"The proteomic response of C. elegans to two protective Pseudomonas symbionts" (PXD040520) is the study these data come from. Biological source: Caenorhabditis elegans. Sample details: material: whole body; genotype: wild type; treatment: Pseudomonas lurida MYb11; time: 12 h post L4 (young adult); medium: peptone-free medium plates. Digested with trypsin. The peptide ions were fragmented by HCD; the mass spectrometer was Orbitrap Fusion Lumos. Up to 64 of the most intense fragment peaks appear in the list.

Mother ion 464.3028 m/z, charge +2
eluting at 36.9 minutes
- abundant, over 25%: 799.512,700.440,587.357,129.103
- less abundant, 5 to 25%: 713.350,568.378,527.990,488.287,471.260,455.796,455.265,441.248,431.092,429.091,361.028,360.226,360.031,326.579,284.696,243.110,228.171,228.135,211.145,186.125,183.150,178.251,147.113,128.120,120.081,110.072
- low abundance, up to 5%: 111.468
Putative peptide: KVLVQNVK, near certain
Modifications: none; Calculated monoisotopic mass: 926.5913 Da; Error: -0.3 ppm; Share of listed intensity explained: 73%; Cleavages seen: 6 of 7; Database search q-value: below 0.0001; Protein: 60S ribosomal protein L32 (rpl-32, Q22716); Location: 75-82; Neutral mass: 926.591 Da
Peak assignments:
129.103,y1-H2O
147.113,y1
211.145,b2-NH3
228.135,int. VQ
228.171,b2
243.110,int. QN
284.696,b5++
360.226,y3
441.248,int. VQNV
455.265,int. LVQN
455.796,precursor-NH3++
471.260,y4-NH3
488.287,y4
568.378,b5
587.357,y5
700.440,y6
799.512,y7